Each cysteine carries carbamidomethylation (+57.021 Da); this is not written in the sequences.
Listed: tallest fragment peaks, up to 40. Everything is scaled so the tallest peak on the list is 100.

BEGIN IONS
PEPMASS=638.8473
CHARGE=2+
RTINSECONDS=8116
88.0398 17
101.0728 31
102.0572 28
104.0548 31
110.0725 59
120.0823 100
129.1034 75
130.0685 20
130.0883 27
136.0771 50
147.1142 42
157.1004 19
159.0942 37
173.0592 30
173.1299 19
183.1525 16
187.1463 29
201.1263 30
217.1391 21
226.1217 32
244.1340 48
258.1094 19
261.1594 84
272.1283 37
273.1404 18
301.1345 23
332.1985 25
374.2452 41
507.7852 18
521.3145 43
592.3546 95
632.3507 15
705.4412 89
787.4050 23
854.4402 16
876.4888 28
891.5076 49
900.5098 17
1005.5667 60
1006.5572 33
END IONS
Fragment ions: 88.0398 (a1); 120.0823 (immonium F); 129.1034 (y1-H2O); 130.0883 (y1-NH3); 147.1142 (y1); 157.1004 (internal-GV); 159.0942 (immonium W); 173.0592 (b2); 244.1340 (a3); 261.1594 (y2); 272.1283 (b3); 273.1404 (internal-NW-CO); 301.1345 (internal-NW); 374.2452 (y3); 521.3145 (y4); 592.3546 (y5); 705.4412 (y6); 1005.5667 (y8)
Matches:
1. DGVNWLAFLNK, near certain, 99%
Precursor mass error: +14.8 ppm; Share of listed intensity explained: 59%; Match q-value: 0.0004; Protein match: TATA-binding protein-associated factor 172 (BTAF1, O14981); Residues: 1272-1282; Species: Homo sapiens; Order taken from the database: D1-G2, N4-W5

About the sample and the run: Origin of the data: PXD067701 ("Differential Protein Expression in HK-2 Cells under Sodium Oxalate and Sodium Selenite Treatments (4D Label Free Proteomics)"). The sample was sourced from Homo sapiens. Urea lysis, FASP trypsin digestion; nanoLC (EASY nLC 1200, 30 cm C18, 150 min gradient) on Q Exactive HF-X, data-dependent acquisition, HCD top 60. Sample details: strain: HK-2; material: cells; treatment: sodium oxalate. Digestion protease: trypsin. The fragmentation method was HCD.